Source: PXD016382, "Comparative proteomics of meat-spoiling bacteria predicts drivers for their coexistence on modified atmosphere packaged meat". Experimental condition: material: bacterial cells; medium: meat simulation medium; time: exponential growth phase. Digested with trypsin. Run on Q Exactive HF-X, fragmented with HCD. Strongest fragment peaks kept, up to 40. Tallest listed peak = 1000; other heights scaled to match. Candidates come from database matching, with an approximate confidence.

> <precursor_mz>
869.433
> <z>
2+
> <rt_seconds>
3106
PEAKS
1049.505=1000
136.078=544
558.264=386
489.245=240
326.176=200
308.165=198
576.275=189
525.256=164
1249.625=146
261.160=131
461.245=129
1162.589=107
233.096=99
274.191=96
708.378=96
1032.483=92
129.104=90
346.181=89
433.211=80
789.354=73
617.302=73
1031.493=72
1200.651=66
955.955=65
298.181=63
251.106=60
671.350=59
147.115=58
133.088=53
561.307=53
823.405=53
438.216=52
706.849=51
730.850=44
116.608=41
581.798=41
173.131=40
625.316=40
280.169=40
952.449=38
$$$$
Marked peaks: {"129.104": "y_1-H2O", "136.078": "imm. Y", "147.115": "y_1", "233.096": "int(YS-H2O)", "251.106": "int(YS)", "261.160": "y_2", "298.181": "a_3", "308.165": "b_3-H2O", "326.176": "b_3", "433.211": "y_4", "461.245": "a_4", "489.245": "b_4", "525.256": "y_9++", "558.264": "b_5-H2O", "561.307": "y_5", "576.275": "b_5", "581.798": "y_10++", "617.302": "int(PEDFK)", "625.316": "y_11++", "671.350": "b_6-H2O", "706.849": "y_12++", "708.378": "y_6", "730.850": "b_13-NH3++", "823.405": "y_7", "952.449": "y_8", "1031.493": "y_9-H2O", "1032.483": "y_9-NH3", "1049.505": "y_9", "1162.589": "y_10", "1249.625": "y_11"}
Peptide call: (-17.03)-QTIYSLPEDFKGDNK [99%]
Mods: cyclisation to pyroglutamate on the N-terminus | Calculated mass: 1736.8257 Da | Matched intensity: 88% | Bond coverage: 11 of 14 | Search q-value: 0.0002 | From protein: 6-phosphogluconolactonase (CNY62_03830, A0A1D2L2R4) | Protein positions: 232-246 | Taxon: Brochothrix thermosphacta